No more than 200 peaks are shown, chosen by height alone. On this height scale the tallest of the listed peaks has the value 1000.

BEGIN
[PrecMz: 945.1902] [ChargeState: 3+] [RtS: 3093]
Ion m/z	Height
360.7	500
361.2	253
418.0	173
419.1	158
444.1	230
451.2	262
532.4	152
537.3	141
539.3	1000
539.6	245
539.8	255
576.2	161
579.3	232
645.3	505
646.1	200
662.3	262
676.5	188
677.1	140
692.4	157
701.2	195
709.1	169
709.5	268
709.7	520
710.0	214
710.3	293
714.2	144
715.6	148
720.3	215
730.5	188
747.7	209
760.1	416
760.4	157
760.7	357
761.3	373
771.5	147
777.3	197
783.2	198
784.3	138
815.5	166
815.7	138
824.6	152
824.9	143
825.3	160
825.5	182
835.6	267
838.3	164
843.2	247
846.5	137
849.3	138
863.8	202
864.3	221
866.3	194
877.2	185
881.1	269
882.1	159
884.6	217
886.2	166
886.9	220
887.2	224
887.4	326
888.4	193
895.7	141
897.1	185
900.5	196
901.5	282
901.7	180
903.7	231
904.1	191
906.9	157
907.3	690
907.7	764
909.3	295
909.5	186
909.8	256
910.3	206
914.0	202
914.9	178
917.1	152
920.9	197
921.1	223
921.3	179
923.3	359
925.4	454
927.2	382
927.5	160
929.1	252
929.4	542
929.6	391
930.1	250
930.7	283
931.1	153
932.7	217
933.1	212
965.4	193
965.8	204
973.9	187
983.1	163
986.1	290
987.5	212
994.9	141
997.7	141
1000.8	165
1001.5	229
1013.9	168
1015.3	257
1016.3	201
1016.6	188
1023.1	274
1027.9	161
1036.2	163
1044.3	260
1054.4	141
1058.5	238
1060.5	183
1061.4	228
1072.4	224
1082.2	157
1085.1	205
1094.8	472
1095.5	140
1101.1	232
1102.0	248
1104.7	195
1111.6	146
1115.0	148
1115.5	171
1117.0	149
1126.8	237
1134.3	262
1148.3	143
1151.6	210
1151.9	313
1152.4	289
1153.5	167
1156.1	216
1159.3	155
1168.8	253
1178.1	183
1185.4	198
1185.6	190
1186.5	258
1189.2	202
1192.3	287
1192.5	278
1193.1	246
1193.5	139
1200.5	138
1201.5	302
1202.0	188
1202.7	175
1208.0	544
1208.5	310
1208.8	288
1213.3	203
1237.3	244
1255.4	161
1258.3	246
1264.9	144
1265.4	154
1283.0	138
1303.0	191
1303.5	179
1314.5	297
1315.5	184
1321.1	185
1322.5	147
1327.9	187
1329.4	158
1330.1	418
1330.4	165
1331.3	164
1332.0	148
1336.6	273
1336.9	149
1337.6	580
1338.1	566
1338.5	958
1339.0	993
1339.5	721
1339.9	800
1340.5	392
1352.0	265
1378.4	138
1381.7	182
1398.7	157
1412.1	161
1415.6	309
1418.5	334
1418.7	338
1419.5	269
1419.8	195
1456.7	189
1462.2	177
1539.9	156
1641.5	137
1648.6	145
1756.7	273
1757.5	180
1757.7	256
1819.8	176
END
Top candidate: [TMTpro]-NILK[Glutaryl]QGIETPEDQNDLRK[TMTpro]
Chance of being right: 90%
Modifications: a TMTpro tag on the N-terminus, glutarylation on K4 and a TMTpro tag on K18
Monoisotopic mass: 2832.5478 Da
Mass error: +0.3 ppm
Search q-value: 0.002
Protein match: Splicing factor 1 (SF1, Q15637)
Position in protein: 224-241
Species: Homo sapiens
Measured neutral mass: 2832.549 Da
Explained peaks: y3++ (360.7), y1+ (451.2), b2+ (532.4), b3+ (645.3), y9++ (709.7), y10++ (760.7), y4+ (835.6), b4+ (887.4), b4+ M+1 (888.4), y16++ (1151.9), b7+ (1185.6), b17++ (1192.3), y17++ (1208.0), y9+ (1418.7), y9+ M+1 (1419.5)

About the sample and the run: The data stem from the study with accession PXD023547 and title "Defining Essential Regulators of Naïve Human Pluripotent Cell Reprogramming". The biological material was derived from Homo sapiens. Conditions of this sample: material: pluripotent stem cell chromatin; extract: anti-PCGF3+5 chromatin immunoprecipitation (RIME). Enzyme used for proteolysis: trypsin. The measurements used Orbitrap Fusion Lumos as the mass spectrometer and CID for fragmentation. Low-resolution MS/MS; allow 0.5 m/z on fragment masses.